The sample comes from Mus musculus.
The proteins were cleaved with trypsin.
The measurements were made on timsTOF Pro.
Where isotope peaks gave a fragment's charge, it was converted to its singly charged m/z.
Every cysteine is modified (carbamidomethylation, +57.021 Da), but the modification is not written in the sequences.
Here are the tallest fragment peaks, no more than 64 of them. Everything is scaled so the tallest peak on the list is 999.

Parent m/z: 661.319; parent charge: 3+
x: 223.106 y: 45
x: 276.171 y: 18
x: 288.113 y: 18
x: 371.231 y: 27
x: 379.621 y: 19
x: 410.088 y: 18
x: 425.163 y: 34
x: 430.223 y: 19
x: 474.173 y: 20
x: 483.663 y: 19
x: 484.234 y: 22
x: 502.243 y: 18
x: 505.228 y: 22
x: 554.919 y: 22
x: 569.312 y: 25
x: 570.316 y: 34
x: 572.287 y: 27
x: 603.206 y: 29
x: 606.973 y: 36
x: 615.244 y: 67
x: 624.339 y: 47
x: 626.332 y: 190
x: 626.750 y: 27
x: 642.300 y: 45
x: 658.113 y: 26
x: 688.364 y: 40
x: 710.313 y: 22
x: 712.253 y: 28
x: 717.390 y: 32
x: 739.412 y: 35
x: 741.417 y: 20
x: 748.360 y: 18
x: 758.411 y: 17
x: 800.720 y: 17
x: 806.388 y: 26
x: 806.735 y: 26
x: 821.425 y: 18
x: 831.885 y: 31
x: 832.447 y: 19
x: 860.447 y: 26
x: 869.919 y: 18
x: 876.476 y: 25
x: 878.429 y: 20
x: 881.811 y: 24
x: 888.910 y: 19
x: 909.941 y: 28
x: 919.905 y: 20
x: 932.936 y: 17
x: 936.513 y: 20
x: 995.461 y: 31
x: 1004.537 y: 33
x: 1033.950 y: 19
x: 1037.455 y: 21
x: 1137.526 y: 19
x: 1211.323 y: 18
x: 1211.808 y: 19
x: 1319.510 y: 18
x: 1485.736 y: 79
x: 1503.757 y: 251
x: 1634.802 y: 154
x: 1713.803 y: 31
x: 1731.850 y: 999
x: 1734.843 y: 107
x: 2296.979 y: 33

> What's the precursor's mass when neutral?
Multiplying (m/z − 1.00728) by 3 gives a neutral mass of 1980.935 Da.

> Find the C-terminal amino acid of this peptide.
R, arginine.

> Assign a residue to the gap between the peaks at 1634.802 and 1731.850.
Gap: 97.048 | Match: proline (P) | Residue mass: 97.053

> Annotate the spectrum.
  569.312 y5
  626.332 y6 +G
  739.412 y7 +L
  876.476 y8 +H
  1004.537 y9 +Q
  1503.757 y13
  1634.802 y14 +M
  1731.850 y15 +P
  909.941 y16++ +S
  430.223 y8-NH3++
  1485.736 y13-H2O
  223.106 a2
  615.244 int(PMEQE)

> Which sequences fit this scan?
YSPMEQEIQHLGGVHTR (confidence 99%)